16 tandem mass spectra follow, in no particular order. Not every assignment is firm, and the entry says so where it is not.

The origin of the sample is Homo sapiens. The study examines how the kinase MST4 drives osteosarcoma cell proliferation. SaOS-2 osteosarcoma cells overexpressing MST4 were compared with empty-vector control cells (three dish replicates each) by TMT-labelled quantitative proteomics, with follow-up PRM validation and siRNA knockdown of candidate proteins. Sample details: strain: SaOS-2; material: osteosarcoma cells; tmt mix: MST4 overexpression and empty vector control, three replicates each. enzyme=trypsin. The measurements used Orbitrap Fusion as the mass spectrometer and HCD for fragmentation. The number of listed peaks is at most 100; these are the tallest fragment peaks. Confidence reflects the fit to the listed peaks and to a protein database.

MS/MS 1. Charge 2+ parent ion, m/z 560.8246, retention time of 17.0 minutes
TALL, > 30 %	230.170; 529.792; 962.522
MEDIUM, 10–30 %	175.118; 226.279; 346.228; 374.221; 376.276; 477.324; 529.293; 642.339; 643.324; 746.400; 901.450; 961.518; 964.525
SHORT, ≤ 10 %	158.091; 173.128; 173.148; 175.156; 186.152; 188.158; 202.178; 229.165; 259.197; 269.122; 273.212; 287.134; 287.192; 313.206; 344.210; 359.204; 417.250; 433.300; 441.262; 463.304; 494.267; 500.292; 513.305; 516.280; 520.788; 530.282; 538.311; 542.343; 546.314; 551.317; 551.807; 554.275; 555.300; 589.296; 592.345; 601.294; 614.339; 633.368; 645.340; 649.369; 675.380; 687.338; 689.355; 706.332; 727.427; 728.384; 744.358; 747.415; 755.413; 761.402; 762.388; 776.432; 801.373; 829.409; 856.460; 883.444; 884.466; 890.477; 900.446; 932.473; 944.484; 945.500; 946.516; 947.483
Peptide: [TMT6plex]-GSPGDTK[TMT6plex] at M+1
Conf.: 99%
Bond coverage: 6 of 6
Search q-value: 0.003
Protein: Microtubule cross-linking factor 1 (MTCL1, Q9Y4B5)
Location: 1540-1546
Taxon: Homo sapiens
Annotation:
230.170: whole tag
259.197: a1
287.192: b1
346.228: a2
374.221: b2
376.276: y1
477.324: y2
551.317: prec-H2O 2+
551.807: prec-NH3 2+
592.345: y3
643.324: b5
649.369: y4
744.358: b6

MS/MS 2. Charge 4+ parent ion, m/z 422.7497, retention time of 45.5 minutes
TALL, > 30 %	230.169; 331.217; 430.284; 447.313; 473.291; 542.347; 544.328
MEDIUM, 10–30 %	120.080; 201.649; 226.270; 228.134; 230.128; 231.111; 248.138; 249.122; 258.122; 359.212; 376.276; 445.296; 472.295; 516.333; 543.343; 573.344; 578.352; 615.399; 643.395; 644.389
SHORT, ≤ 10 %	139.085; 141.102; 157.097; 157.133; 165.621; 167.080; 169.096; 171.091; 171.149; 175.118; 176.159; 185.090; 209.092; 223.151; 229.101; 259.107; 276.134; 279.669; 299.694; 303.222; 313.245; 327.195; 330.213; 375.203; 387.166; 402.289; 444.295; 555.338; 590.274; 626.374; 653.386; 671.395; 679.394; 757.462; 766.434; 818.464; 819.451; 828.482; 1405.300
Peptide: [TMT6plex]-TVNVVQFEPS[Dehydrated]K[TMT6plex]
Conf.: 90%
Bond coverage: 9 of 10
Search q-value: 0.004
Protein: Glycine--tRNA ligase (GARS1, P41250)
Location: 491-501
Taxon: Homo sapiens
Annotation:
120.080: imm. F
139.085: internal PS[Dehydrated]-CO
167.080: internal PS[Dehydrated]
223.151: y2 2+
228.134: internal VQ
230.169: whole tag
248.138: internal QF-CO
276.134: internal QF
303.222: a1
327.195: y4-H2O 2+
331.217: b1
375.203: internal VQF
376.276: y1
402.289: a2
430.284: b2
445.296: y2
516.333: a3
542.347: y3
544.328: b3
615.399: a4
626.374: b4-NH3
643.395: b4
653.386: y4-H2O
671.395: y4
679.394: y10 2+
818.464: y5

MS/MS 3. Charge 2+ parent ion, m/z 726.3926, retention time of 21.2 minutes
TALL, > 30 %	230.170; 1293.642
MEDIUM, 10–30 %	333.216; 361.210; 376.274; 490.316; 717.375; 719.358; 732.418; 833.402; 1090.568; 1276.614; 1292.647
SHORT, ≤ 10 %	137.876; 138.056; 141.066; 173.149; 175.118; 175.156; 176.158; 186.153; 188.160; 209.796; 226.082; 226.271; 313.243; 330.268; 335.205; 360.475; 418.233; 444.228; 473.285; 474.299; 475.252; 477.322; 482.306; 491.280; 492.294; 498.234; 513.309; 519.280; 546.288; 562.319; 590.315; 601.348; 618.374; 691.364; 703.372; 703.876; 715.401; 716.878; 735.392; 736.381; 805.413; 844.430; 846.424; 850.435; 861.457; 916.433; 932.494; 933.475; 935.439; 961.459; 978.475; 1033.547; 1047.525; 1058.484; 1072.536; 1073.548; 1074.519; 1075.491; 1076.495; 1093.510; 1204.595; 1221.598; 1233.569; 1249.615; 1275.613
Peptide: [TMT6plex]-MGTAENQNK[TMT6plex] at M+1
Conf.: 99%
Bond coverage: 8 of 8
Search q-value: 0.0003
Protein: CWF19-like protein 2 (CWF19L2, Q2TBE0)
Location: 608-616
Taxon: Homo sapiens
Annotation:
230.170: whole tag
333.216: a1
361.210: b1
376.274: y1
418.233: b2
473.285: y2-NH3
490.316: y2
491.280: a3
519.280: b3
562.319: a4
590.315: b4
601.348: y3-NH3
618.374: y3
691.364: a5
716.878: prec-H2O 2+
717.375: prec-NH3 2+
719.358: b5
732.418: y4
833.402: b6
844.430: y5-NH3
861.457: y5
932.494: y6
961.459: b7
1033.547: y7
1058.484: b8-NH3
1073.548: y8-NH3
1075.491: b8
1076.495: b8 M+1
1090.568: y8

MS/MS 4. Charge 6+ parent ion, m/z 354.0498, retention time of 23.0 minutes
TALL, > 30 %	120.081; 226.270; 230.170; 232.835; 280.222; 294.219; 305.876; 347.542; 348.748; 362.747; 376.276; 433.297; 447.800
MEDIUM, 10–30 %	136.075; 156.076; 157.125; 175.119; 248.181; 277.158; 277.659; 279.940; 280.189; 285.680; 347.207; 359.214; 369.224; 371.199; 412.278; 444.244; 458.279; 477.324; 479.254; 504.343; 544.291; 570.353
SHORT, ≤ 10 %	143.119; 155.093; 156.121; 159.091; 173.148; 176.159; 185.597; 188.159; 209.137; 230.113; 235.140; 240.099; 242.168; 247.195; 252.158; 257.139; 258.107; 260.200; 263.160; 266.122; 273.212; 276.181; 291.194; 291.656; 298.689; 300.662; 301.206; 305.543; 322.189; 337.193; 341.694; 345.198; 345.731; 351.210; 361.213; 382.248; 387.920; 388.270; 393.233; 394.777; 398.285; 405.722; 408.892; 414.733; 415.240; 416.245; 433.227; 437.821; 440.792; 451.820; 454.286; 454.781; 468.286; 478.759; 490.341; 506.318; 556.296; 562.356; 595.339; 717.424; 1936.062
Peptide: [TMT6plex]-K[TMT6plex]HVALHQEFHGK[TMT6plex] at M+1
Conf.: 99%
Bond coverage: 10 of 11
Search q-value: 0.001
Protein: Protein FMC1 homolog (FMC1, Q96HJ9)
Location: 75-86
Taxon: Homo sapiens
Annotation:
120.081: imm. F
230.170: whole tag
242.168: b2 3+
285.680: y3 2+
294.219: b1 2+
322.189: internal ALH
359.214: y4 2+
362.747: b2 2+
371.199: y7 3+
376.276: y1
382.248: b6 3+
408.892: y8 3+
412.278: b3 2+
414.733: y5-H2O 2+
433.297: y2
447.800: b4 2+
478.759: y6-H2O 2+
479.254: y6-NH3 2+
504.343: b5 2+
556.296: y7 2+
570.353: y3
717.424: y4

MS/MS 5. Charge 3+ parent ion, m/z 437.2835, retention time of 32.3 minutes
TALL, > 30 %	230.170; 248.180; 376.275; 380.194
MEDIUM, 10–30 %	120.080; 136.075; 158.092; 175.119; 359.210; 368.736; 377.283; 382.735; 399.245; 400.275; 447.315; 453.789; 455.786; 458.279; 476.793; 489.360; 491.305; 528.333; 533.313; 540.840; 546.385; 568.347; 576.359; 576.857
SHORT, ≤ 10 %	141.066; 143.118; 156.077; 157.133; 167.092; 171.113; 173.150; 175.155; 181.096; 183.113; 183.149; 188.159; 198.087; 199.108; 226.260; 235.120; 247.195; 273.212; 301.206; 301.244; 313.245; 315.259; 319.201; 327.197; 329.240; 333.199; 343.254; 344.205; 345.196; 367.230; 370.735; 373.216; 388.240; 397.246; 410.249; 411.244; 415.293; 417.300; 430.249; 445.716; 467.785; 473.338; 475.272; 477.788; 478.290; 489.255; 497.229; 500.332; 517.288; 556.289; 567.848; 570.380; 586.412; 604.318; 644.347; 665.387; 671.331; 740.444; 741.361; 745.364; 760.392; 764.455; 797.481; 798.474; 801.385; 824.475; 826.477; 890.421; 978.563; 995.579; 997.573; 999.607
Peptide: [TMT6plex]-VALGH[Carbamidomethyl]GLK[TMT6plex]
Conf.: 90%
Bond coverage: 7 of 7
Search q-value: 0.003
Protein: FACT complex subunit SSRP1 (SSRP1, Q08945)
Location: 56-63
Taxon: Homo sapiens
Annotation:
230.170: whole tag
301.244: a1
329.240: b1
370.735: y4 2+
376.275: y1
382.735: b5 2+
399.245: y5 2+
400.275: b2
411.244: b6 2+
455.786: y6 2+
467.785: b7 2+
489.360: y2
491.305: y7 2+
546.385: y3
570.380: b4
764.455: b5
797.481: y5

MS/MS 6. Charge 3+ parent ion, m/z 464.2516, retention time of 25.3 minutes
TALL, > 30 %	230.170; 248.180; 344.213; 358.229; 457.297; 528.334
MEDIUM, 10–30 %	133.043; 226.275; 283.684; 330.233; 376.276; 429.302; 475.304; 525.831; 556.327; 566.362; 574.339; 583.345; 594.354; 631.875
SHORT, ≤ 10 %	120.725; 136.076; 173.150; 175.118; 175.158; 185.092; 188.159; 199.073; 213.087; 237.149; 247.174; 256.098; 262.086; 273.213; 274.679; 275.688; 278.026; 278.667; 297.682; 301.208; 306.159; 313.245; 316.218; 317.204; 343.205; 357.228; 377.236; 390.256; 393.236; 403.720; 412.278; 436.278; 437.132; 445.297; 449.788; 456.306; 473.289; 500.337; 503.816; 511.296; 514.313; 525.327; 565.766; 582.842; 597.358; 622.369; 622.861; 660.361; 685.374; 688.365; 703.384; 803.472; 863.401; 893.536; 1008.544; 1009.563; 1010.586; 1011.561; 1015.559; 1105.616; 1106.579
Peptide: [TMT6plex]-NLAC[Carbamidomethyl]EES[Dehydrated]K[TMT6plex]
Conf.: 70%
Also possible: [TMT6plex]-NLAC[Carbamidomethyl]EE[Dehydrated]SK[TMT6plex] [15%]
Protein: Structural maintenance of chromosomes protein 2 (SMC2, O95347)
Location: 323-330
Taxon: Homo sapiens
Annotation for the first candidate:
133.043: imm. C(cam)
230.170: whole tag
278.667: y3-H2O 2+
316.218: a1
344.213: b1
376.276: y1
429.302: a2
445.297: y2
457.297: b2
500.337: a3
528.334: b3
556.327: y3-H2O
574.339: y3
685.374: y4-H2O
688.365: b4
703.384: y4

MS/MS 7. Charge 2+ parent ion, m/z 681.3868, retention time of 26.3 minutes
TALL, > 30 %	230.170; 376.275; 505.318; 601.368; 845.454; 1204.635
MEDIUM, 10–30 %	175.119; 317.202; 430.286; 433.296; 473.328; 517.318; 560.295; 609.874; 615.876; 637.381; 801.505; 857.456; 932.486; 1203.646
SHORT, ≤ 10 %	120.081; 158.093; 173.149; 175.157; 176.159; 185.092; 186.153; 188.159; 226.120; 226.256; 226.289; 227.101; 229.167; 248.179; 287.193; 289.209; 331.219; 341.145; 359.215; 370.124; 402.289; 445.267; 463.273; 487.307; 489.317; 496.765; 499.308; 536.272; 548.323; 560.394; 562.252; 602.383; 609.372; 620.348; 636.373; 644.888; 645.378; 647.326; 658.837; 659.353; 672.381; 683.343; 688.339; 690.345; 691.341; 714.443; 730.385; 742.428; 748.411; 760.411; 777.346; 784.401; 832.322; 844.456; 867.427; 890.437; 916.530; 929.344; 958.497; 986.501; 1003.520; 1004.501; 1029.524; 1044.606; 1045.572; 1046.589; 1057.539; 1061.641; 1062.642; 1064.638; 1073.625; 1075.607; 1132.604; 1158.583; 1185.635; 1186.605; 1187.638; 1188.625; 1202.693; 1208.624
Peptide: [TMT6plex]-SQDSLPQ[Deamidated]K[TMT6plex]
Conf.: 99%
Bond coverage: 7 of 7
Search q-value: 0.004
Protein: Alpha-mannosidase 2 (MAN2A1, Q16706)
Location: 631-638
Taxon: Homo sapiens
Annotation:
230.170: whole tag
289.209: a1
317.202: b1
376.275: y1
445.267: b2
487.307: y2-H2O
505.318: y2
560.295: b3
602.383: y3
647.326: b4
672.381: prec-H2O 2+
760.411: b5
857.456: b6
986.501: b7
1045.572: y7

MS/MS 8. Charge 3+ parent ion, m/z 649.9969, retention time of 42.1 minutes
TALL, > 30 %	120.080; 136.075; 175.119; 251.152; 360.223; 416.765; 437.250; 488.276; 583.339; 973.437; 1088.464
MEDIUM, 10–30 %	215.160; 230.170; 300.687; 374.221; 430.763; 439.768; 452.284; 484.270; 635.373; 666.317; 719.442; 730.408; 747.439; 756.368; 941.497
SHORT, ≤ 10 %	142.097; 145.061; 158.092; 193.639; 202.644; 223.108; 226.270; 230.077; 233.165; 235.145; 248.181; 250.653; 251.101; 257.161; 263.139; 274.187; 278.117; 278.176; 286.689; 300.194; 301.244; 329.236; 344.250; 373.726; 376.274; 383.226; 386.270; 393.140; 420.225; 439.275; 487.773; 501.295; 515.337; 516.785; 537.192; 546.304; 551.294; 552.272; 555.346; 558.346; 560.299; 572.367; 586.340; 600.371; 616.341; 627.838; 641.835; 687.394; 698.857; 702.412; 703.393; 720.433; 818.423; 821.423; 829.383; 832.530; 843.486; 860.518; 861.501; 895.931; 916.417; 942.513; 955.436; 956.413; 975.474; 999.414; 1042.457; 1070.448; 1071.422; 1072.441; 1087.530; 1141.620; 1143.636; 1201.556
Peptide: [TMT6plex]-RDVFLN[Deamidated]GSYNDYVR
Conf.: 99%
Bond coverage: 13 of 13
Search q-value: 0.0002
Protein: YTH domain-containing protein 1 (YTHDC1, Q96MU7)
Location: 581-594
Taxon: Homo sapiens
Annotation:
120.080: imm. F
136.075: imm. Y
145.061: internal GS
158.092: y1-NH3
175.119: y1
193.639: b1 2+
223.108: internal SY-CO
230.077: internal ND
230.170: whole tag
235.145: internal YV-CO
251.101: internal SY
251.152: b2 2+
257.161: y2-NH3
263.139: internal YV
274.187: y2
300.687: b3 2+
374.221: b4 2+
386.270: b1
393.140: internal YND
420.225: y3-NH3
430.763: b5 2+
437.250: y3
484.270: b2-NH3
488.276: b6 2+
501.295: b2
516.785: b7 2+
551.294: b8-H2O 2+
552.272: y4
560.299: b8 2+
572.367: a3
583.339: b3-NH3
600.371: b3
641.835: b9 2+
666.317: y5
698.857: b10 2+
719.442: a4
730.408: b4-NH3
747.439: b4
756.368: b11 2+
829.383: y6
843.486: b5-NH3
860.518: b5
916.417: y7
956.413: y8-NH3
973.437: y8
1070.448: y9-H2O
1088.464: y9
1201.556: y10

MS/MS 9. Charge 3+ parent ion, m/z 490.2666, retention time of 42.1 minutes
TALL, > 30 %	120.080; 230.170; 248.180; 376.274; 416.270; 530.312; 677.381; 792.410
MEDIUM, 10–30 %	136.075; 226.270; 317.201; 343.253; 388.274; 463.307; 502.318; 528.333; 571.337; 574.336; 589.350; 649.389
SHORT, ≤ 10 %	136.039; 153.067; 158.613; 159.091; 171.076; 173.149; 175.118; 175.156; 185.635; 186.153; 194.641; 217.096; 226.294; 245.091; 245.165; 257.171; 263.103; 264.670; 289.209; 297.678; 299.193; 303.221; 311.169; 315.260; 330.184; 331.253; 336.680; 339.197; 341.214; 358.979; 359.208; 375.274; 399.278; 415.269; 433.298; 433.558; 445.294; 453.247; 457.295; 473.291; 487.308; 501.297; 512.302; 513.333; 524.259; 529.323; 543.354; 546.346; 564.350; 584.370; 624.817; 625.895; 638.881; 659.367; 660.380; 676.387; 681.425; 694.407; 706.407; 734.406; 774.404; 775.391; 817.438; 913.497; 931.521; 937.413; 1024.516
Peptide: not identified

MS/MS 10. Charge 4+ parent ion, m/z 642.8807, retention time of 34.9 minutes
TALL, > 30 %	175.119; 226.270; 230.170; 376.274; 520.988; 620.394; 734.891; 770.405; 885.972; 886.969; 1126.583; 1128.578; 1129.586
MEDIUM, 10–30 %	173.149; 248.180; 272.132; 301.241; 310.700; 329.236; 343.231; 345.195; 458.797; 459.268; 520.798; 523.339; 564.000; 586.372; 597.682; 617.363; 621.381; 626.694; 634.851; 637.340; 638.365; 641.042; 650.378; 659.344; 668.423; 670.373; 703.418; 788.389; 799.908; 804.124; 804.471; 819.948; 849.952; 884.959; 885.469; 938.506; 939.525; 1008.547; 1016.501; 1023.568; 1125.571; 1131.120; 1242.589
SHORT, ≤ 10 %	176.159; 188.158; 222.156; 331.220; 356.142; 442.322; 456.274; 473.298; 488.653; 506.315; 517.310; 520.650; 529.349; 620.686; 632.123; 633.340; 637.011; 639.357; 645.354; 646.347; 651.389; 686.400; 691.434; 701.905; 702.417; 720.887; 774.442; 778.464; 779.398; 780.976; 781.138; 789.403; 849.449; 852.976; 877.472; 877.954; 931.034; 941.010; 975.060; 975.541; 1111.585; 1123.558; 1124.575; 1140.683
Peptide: [TMT6plex]-TK[TMT6plex]VEATK[TMT6plex]N[Deamidated]ETSAPFK[TMT6plex]
Conf.: 98%
Bond coverage: 11 of 14
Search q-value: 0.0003
Protein: Bifunctional glutamate/proline--tRNA ligase (EPRS1, P07814)
Location: 719-733
Taxon: Homo sapiens
Annotation:
230.170: whole tag
310.700: y3 2+
331.220: b1
376.274: y1
458.797: b4 2+
506.315: y2-NH3
520.988: b8 3+
523.339: y2
564.000: b9 3+
586.372: internal K[TMT6plex]VE
597.682: b10 3+
620.394: y3
626.694: b11 3+
638.365: prec-H2O 4+
650.378: b12 3+
691.434: y4
778.464: y5
780.976: b8 2+
931.034: b11-NH3 2+
939.525: b11 2+
941.010: y13 2+
975.060: b12 2+
1008.547: y7
1023.568: b13 2+
1123.558: y8

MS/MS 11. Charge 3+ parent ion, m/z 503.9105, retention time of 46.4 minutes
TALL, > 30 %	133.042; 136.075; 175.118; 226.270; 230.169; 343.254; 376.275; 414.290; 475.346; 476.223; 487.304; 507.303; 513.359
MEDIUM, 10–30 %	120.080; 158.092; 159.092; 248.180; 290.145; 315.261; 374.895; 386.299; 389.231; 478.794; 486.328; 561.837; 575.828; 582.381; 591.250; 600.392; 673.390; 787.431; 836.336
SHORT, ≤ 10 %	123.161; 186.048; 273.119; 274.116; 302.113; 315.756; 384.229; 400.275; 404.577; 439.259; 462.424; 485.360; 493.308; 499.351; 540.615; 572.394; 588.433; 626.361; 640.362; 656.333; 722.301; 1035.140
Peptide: [TMT6plex]-LAVC[Carbamidomethyl]NMDWDR at M+1
Conf.: 99%
Bond coverage: 9 of 9
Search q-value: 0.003
Protein: ESF1 homolog (ESF1, Q9H501)
Location: 350-359
Taxon: Homo sapiens
Annotation:
133.042: imm. C(cam)
158.092: y1-NH3
159.092: imm. W
175.118: y1
230.169: whole tag
273.119: y2-NH3
290.145: y2
315.261: a1
343.254: b1
386.299: a2
414.290: b2
476.223: y3
485.360: a3
513.359: b3
591.250: y4
673.390: b4
787.431: b5
836.336: y6

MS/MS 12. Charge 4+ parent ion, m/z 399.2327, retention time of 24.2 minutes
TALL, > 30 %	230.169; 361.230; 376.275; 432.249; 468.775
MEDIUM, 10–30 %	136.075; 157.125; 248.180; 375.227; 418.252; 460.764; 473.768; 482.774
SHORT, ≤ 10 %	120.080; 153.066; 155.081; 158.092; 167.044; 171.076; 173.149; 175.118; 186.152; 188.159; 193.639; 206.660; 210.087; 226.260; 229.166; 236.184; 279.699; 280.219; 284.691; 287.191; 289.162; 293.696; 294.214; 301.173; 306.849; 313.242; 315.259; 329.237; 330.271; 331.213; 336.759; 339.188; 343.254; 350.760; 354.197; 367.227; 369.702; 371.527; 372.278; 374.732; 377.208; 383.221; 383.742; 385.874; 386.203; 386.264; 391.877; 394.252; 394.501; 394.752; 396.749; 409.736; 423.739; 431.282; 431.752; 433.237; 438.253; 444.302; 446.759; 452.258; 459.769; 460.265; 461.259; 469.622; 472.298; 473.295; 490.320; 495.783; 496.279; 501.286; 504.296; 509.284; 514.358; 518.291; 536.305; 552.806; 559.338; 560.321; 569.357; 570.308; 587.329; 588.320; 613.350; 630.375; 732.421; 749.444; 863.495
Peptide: [TMT6plex]-RLSYNTAS[Dehydrated]NK[TMT6plex]
Conf.: 45%
Also possible: [TMT6plex]-RLSYNT[Dehydrated]ASNK[TMT6plex] [35%]
Protein: Large ribosomal subunit protein eL34 (RPL34, P49207)
Location: 10-19
Taxon: Homo sapiens
Annotation for the first candidate:
136.075: imm. Y
193.639: b1 2+
230.169: whole tag
284.691: b3-H2O 2+
293.696: b3 2+
375.227: b4 2+
376.275: y1
423.739: b5-NH3 2+
432.249: b5 2+
473.295: y2-NH3
473.768: b6-H2O 2+
482.774: b6 2+
490.320: y2
509.284: b7-H2O 2+
518.291: b7 2+
552.806: b8 2+
559.338: y3
569.357: b3-NH3
613.350: y4-NH3
630.375: y4
732.421: b4-NH3
749.444: b4
863.495: b5

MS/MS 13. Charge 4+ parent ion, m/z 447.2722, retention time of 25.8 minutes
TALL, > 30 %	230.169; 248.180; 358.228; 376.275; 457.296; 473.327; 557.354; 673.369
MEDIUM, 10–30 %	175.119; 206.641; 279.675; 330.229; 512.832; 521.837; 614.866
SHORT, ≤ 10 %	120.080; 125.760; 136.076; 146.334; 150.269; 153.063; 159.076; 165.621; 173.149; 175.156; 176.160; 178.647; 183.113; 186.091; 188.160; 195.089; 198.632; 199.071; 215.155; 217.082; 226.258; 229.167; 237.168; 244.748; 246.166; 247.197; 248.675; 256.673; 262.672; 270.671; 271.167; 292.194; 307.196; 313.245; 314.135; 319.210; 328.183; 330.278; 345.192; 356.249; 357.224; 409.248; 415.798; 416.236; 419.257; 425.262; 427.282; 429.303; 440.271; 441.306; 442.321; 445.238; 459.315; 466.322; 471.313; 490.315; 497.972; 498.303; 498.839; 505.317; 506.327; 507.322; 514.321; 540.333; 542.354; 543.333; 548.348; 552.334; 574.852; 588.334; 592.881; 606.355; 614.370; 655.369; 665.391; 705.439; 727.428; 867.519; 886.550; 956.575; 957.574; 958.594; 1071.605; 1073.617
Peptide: [TMT6plex]-QVTDAE[Dehydrated]TK[TMT6plex]PK[TMT6plex]
Conf.: 70%
Also possible: [TMT6plex]-QVTDAET[Dehydrated]K[TMT6plex]PK[TMT6plex] [20%]
Protein: Mitotic checkpoint protein BUB3 (BUB3, O43684)
Location: 315-324
Taxon: Homo sapiens
Annotation for the first candidate:
199.071: internal TD-H2O
217.082: internal TD
230.169: whole tag
237.168: y2 2+
330.229: a1
358.228: b1
376.275: y1
415.798: y3 2+
429.303: a2
440.271: b2-NH3
457.296: b2
459.315: internal TK[TMT6plex]
466.322: y4 2+
473.327: y2
512.832: y5-H2O 2+
521.837: y5 2+
540.333: b3-H2O
548.348: y6-H2O 2+
557.354: y6 2+
606.355: y7-NH3 2+
614.866: y7 2+
665.391: y8 2+
673.369: b4

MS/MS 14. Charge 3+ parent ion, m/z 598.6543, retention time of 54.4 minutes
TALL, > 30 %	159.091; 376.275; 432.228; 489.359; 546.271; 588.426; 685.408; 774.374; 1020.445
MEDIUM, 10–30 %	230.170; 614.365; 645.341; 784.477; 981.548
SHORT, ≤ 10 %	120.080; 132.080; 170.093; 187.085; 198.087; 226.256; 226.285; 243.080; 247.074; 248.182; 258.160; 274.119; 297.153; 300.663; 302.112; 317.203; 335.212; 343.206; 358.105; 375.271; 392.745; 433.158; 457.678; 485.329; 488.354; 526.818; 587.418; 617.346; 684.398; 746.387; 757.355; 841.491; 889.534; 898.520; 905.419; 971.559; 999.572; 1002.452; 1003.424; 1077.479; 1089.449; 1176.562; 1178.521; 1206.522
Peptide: [TMT6plex]-SN[Deamidated]NVEMDWVLK[TMT6plex]
Conf.: 95%
Bond coverage: 10 of 10
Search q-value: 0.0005
Protein: Heterogeneous nuclear ribonucleoprotein H (HNRNPH1, P31943)
Location: 88-98
Taxon: Homo sapiens
Annotation:
159.091: imm. W
230.170: whole tag
247.074: internal MD
274.119: internal DW-CO
302.112: internal DW
317.203: b1
376.275: y1
432.228: b2
489.359: y2
546.271: b3
588.426: y3
617.346: a4
645.341: b4
746.387: a5
757.355: b5-NH3
774.374: b5
889.534: y5
905.419: b6
1002.452: b7-H2O
1003.424: b7-NH3
1020.445: b7
1206.522: b8

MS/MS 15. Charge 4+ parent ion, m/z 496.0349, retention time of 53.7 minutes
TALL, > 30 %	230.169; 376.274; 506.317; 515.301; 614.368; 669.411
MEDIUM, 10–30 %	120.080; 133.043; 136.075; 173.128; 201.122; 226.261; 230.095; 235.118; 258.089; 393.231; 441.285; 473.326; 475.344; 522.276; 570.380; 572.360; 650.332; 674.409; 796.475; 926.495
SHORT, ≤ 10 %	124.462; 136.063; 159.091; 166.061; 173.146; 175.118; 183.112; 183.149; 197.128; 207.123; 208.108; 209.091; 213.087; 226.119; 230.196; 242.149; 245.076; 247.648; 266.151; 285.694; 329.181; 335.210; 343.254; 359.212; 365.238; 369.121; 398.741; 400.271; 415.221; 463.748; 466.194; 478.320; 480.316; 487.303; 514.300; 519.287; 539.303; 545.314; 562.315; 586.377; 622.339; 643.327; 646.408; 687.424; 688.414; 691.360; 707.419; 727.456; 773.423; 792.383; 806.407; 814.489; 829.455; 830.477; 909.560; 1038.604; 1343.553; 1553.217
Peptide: [TMT6plex]-LGDVISIQPC[Carbamidomethyl]PD[Dehydrated]VK[TMT6plex]
Conf.: 90%
Bond coverage: 12 of 13
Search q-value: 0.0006
Protein: Transitional endoplasmic reticulum ATPase (VCP, P55072)
Location: 96-109
Taxon: Homo sapiens
Annotation:
133.043: imm. C(cam)
230.169: whole tag
329.181: internal SIQ
335.210: y4 2+
343.254: b1
376.274: y1
400.271: b2
415.221: y5 2+
463.748: y6 2+
475.344: y2
487.303: a3
515.301: b3
572.360: y3
586.377: a4
614.368: b4
669.411: y4
727.456: b5
796.475: b6-H2O
814.489: b6
909.560: b7-H2O
926.495: y6
1038.604: b8-NH3

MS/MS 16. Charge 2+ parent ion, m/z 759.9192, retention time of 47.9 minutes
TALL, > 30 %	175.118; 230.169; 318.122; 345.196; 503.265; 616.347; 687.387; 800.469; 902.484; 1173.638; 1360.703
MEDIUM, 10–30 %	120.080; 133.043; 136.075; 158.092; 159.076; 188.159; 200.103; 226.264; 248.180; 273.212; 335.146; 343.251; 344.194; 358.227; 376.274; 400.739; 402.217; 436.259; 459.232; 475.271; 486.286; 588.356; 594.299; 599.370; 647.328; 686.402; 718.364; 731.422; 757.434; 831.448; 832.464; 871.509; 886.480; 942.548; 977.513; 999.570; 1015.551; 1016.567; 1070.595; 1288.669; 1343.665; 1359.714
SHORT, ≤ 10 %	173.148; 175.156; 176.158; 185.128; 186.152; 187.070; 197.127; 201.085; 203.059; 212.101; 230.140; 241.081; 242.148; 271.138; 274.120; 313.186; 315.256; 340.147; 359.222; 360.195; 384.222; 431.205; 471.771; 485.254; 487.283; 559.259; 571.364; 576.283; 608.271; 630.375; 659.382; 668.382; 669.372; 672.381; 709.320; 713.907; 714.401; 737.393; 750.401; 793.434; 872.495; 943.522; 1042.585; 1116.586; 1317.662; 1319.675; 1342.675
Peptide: [TMT6plex]-DGTLALAAGALC[Carbamidomethyl]R at M+1
Conf.: 99%
Bond coverage: 12 of 12
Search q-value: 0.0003
Protein: Dual specificity protein phosphatase 1 (DUSP1, P28562)
Location: 99-111
Taxon: Homo sapiens
Annotation:
133.043: imm. C(cam)
158.092: y1-NH3
159.076: internal GT
175.118: y1
185.128: internal LA
200.103: internal AAG
230.169: whole tag
242.148: internal GAL
271.138: internal AAGA
274.120: internal LC[Carbamidomethyl]
313.186: internal LAAG
318.122: y2-NH3
335.146: y2
345.196: b1
402.217: b2
431.205: y3-NH3
475.271: a3
485.254: b3-H2O
503.265: b3
559.259: y5-NH3
588.356: a4
616.347: b4
647.328: y6
669.372: b5-H2O
687.387: b5
718.364: y7
800.469: b6
831.448: y8
871.509: b7
902.484: y9
942.548: b8
999.570: b9
1070.595: b10
1173.638: y12